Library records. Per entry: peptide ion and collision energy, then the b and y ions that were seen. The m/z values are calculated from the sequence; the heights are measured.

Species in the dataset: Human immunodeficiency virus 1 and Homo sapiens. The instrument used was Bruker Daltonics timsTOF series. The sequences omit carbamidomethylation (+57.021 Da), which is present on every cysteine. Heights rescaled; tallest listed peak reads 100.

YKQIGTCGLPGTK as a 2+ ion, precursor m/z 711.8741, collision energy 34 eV
292.166 (41%) b2+
402.235 (72%) y4+
420.224 (100%) b3+
515.319 (83%) y5+
533.308 (59%) b4+
572.340 (46%) y6+
590.330 (27%) b5+
691.377 (37%) b6+
732.371 (43%) y7+
833.419 (47%) y8+
851.408 (47%) b7+
890.440 (50%) y9+
1003.524 (53%) y10+
1021.514 (40%) b9+
1118.566 (32%) b10+
1131.583 (67%) y11+

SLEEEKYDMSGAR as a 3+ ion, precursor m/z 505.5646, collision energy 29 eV
303.178 (30%) y3+
330.166 (19%) b3+
390.210 (19%) y4+
459.209 (31%) b4+
464.221 (25%) y8++
521.250 (56%) y5+
528.743 (46%) y9++
563.242 (23%) b9++
593.264 (44%) y10++
635.269 (39%) b11++
636.277 (21%) y6+
657.785 (53%) y11++
714.327 (30%) y12++
799.340 (100%) y7+
927.435 (30%) y8+
994.436 (31%) b8+

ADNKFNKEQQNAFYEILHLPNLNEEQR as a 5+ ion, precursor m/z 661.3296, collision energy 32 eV
301.114 (32%) b3+
303.178 (30%) y2+
429.209 (78%) b4+
432.220 (44%) y3+
561.263 (47%) y4+
576.278 (53%) b5+
602.291 (39%) b10++
659.313 (41%) b11++
675.306 (31%) y5+
681.860 (81%) y11++
690.321 (40%) b6+
694.831 (49%) b12++
738.402 (100%) y12++
768.365 (61%) b13++
788.390 (32%) y6+
818.416 (36%) b7+
849.897 (69%) b14++
884.455 (34%) y14++
914.418 (28%) b15++
957.989 (36%) y15++
999.485 (26%) y8+
1027.503 (77%) b17++
1096.032 (28%) b18++
1203.575 (38%) b10+

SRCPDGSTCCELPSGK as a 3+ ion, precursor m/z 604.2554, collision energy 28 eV
204.134 (12%) y2+
291.166 (15%) y3+
308.629 (12%) b5++
337.140 (17%) b6++
380.656 (14%) b7++
388.219 (100%) y4+
395.692 (10%) y7++
404.171 (13%) b3+
475.707 (16%) y8++
501.224 (10%) b4+
501.303 (53%) y5+
511.195 (14%) b9++
526.231 (16%) y9++
591.210 (13%) b10++
598.258 (14%) y11++
616.251 (24%) b5+
630.346 (41%) y6+
655.732 (11%) b11++
673.272 (13%) b6+
704.298 (12%) y13++
712.274 (11%) b12++
760.304 (22%) b7+
790.376 (53%) y7+
861.352 (32%) b8+
862.363 (18%) y15++
950.407 (25%) y8+
1021.383 (27%) b9+
1051.455 (13%) y9+
1181.413 (15%) b10+
1310.456 (10%) b11+

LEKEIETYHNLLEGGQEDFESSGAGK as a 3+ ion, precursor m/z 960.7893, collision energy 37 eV
419.225 (53%) y5+
500.271 (35%) b4+
506.257 (45%) y6+
572.288 (51%) b9++
577.752 (87%) y11++
613.356 (29%) b5+
629.309 (59%) b10++
635.299 (29%) y7+
685.851 (100%) b11++
742.393 (29%) b12++
742.398 (54%) b6+
782.368 (23%) y8+
806.914 (53%) b13++
863.936 (34%) b15++
869.400 (32%) y17++
897.395 (39%) y9+
927.965 (33%) b16++
937.929 (34%) y18++
992.487 (36%) b17++
1006.509 (27%) b8+
1019.461 (37%) y19++
1026.438 (43%) y10+
1050.000 (26%) b18++
1123.534 (31%) b19++
1134.506 (22%) y21++
1143.568 (37%) b9+
1154.496 (32%) y11+
1191.048 (29%) y22++
1255.570 (24%) y23++
1268.539 (30%) y13+
1275.088 (41%) b22++
1303.598 (46%) b23++
1339.117 (31%) b24++
1397.582 (75%) y14+

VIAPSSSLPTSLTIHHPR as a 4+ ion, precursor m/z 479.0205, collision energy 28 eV
272.172 (53%) y2+
284.197 (76%) b3+
409.231 (59%) y3+
531.296 (44%) y9++
546.290 (79%) y4+
555.314 (41%) b6+
579.823 (100%) y10++
642.346 (95%) b7+
659.374 (58%) y5+
755.430 (59%) b8+
760.421 (76%) y6+
873.505 (50%) y7+
1061.585 (45%) y9+

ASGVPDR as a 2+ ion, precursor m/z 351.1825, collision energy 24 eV
290.146 (28%) y2+
387.199 (27%) y3+
486.267 (18%) y4+
543.289 (100%) y5+
630.321 (28%) y6+

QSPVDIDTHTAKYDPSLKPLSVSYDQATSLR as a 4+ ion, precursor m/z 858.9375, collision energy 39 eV
216.098 (44%) b2+
375.235 (30%) y3+
395.706 (47%) y7++
476.283 (41%) y4+
477.238 (42%) y8++
547.320 (75%) y5+
547.759 (76%) b10++
570.288 (30%) y10++
583.278 (28%) b11++
640.330 (29%) b6+
670.346 (49%) y12++
675.378 (37%) y6+
718.873 (68%) y13++
728.857 (61%) b13++
755.357 (45%) b7+
782.920 (77%) y14++
786.370 (38%) b14++
790.405 (43%) y7+
856.405 (31%) b8+
882.978 (61%) y16++
931.505 (42%) y17++
953.469 (100%) y8+
989.018 (34%) y18++
993.464 (40%) b9+
1040.501 (54%) y9+
1070.550 (54%) y19++
1094.511 (33%) b10+
1139.569 (45%) y10+
1165.548 (32%) b11+
1170.116 (74%) y21++
1226.601 (32%) y11+

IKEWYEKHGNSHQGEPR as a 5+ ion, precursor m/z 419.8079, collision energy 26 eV
272.172 (87%) y2+
371.229 (37%) b3+
401.214 (47%) y3+
425.211 (61%) b6++
458.236 (100%) y4+
491.228 (37%) y9++
557.308 (37%) b4+
557.788 (88%) b8++
559.758 (47%) y10++
586.294 (64%) y5+
586.298 (43%) b9++
623.805 (49%) y11++
723.353 (63%) y6+
769.858 (46%) y13++
981.450 (32%) y9+

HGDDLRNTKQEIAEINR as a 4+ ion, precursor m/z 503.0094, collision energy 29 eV
289.162 (49%) y2+
310.115 (35%) b3+
402.246 (23%) y3+
404.688 (46%) b7++
425.142 (50%) b4+
455.212 (37%) b8++
519.260 (82%) b9++
531.289 (100%) y4+
583.289 (25%) b10++
602.326 (43%) y5+
647.810 (30%) b11++
704.352 (43%) b12++
715.410 (37%) y6+
808.370 (64%) b7+
909.417 (26%) b8+
917.956 (24%) b16++

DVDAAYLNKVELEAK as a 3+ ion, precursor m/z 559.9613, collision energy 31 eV
218.150 (40%) y2+
460.277 (40%) y4+
589.319 (53%) y5+
603.840 (44%) y10++
639.359 (56%) y11++
674.877 (45%) y12++
688.388 (56%) y6+
732.391 (62%) y13++
816.483 (44%) y7+
930.525 (65%) y8+
1043.609 (69%) y9+
1206.673 (45%) y10+
1277.710 (100%) y11+

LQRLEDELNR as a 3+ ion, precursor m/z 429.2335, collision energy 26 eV
289.162 (28%) y2+
398.251 (29%) b3+
402.246 (19%) y3+
511.335 (38%) b4+
522.775 (72%) y8++
531.289 (16%) y4+
586.805 (100%) y9++
640.378 (16%) b5+
646.315 (37%) y5+
755.405 (20%) b6+
775.358 (16%) y6+
884.447 (18%) b7+
888.442 (14%) y7+

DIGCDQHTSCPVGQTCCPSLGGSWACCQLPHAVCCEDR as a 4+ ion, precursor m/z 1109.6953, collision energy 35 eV
446.170 (41%) b4+
464.185 (24%) b8++
561.197 (45%) b5+
587.716 (55%) b10++
636.243 (45%) b11++
685.777 (79%) b12++
714.288 (34%) b13++
739.250 (28%) y5+
778.317 (100%) b14++
826.315 (27%) b7+
828.841 (78%) b15++
852.839 (41%) y13++
908.856 (31%) b16++
909.355 (58%) y7+
988.871 (48%) b17++
1014.395 (39%) b9+
1053.424 (44%) y17++
1080.914 (34%) b19++
1081.935 (45%) y18++
1137.456 (42%) b20++
1138.477 (34%) y19++
1143.467 (32%) y9+
1165.966 (41%) b21++
1174.425 (27%) b10+
1230.519 (48%) y21++
1310.535 (33%) y22++
1370.546 (32%) b12+
1390.550 (58%) y23++
1427.568 (44%) b13+
1441.074 (30%) y24++
1446.567 (36%) b26++
1533.614 (31%) y26++
1647.153 (56%) b29++

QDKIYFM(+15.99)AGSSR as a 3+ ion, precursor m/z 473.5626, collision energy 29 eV
244.093 (11%) b2+
262.151 (11%) y2+
349.183 (21%) y3+
372.188 (16%) b3+
406.204 (37%) y4+
477.242 (100%) y5+
485.272 (8%) b4+
524.250 (13%) y9++
579.268 (9%) b10++
588.298 (22%) y10++
624.277 (35%) y6+
645.811 (17%) y11++
648.335 (19%) b5+
771.345 (8%) y7+
795.404 (13%) b6+
934.409 (20%) y8+